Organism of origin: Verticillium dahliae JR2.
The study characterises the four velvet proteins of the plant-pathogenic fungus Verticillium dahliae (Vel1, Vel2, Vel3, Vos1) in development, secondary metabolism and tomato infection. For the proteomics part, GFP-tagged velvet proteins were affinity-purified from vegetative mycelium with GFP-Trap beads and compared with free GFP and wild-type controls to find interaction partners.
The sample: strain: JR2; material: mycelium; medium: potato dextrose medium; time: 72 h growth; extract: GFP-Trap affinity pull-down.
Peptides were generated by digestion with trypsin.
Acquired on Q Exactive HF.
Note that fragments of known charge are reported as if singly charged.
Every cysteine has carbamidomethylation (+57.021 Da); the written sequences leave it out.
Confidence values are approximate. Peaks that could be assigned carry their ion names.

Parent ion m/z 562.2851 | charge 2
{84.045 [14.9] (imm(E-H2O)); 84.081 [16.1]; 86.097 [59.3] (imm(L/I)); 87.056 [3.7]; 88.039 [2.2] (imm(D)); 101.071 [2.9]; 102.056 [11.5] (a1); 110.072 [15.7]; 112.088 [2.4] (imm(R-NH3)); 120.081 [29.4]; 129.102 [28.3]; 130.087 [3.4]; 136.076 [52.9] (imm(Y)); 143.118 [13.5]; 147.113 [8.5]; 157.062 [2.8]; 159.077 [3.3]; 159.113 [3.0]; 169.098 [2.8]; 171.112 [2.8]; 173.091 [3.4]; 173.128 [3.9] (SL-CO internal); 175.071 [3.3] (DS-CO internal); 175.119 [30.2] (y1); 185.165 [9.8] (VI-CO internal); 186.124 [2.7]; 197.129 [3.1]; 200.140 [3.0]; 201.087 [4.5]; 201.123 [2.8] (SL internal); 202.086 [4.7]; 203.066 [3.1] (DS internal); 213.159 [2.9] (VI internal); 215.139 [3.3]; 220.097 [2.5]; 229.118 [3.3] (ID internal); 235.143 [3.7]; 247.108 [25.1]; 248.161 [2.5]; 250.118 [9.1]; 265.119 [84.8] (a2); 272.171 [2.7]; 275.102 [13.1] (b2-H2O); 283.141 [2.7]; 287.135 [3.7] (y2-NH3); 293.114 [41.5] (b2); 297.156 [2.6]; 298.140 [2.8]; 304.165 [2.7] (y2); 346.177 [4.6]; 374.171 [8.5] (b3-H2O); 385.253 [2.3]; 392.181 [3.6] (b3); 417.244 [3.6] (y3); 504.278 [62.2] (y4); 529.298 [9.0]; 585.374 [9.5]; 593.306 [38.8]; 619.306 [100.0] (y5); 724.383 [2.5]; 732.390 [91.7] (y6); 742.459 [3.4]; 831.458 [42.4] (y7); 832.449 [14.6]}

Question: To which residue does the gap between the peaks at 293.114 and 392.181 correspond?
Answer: Measured gap 99.067 versus residue mass 99.068: a match to valine (V).

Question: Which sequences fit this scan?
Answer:
1. EYVIDSLER (0.99)

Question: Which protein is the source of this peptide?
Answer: Pal1 cell morphology protein (BJF96_g655, A0AA44WQY5), residues 216 to 224 (shared; other genes: 1).

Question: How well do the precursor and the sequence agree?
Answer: The error is -0.1 ppm relative to the theoretical m/z of 562.2851.